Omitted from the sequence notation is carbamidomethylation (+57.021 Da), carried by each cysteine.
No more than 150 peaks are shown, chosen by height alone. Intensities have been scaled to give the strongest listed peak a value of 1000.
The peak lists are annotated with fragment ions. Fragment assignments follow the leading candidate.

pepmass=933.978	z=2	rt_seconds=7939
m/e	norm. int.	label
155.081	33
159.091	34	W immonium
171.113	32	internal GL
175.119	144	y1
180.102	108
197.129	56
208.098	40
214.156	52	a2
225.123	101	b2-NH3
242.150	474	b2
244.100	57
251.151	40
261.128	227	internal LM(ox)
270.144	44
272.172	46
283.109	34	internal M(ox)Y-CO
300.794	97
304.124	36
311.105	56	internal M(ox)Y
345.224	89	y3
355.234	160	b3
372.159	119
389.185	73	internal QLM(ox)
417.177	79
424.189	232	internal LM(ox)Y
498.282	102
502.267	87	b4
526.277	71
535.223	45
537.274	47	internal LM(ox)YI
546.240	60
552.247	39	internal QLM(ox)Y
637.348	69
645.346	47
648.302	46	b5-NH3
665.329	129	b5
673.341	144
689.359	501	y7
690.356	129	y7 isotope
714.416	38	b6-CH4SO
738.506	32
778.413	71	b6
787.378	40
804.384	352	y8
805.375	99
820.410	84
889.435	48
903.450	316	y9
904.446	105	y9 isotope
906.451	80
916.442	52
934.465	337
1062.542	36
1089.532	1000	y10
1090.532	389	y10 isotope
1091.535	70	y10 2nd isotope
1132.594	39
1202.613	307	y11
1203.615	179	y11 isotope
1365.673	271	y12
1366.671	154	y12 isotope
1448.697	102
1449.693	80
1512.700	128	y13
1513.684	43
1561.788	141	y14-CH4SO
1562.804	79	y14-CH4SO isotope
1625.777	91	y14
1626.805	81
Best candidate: IQLM(ox)YIWVDGTGEGLR
Reliability: 99%
Mods: oxidation on M4
Monoisotopic mass: 1865.9346 Da
Explained intensity: 72%
Cleavages seen: 10 of 15
Measured neutral mass: 1865.941 Da
Stretches of unproven order: I1-Q2, G10-E13, G14-L15

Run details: The sample was sourced from Rattus norvegicus. Recorded for this sample: strain: Sprague-Dawley; material: liver; treatment: none (standard diet alone); dose: 0 mg/kg body weight; medium: standard diet; time: 12 weeks. Digest: trypsin. Instrument: Q Exactive; fragmentation: HCD.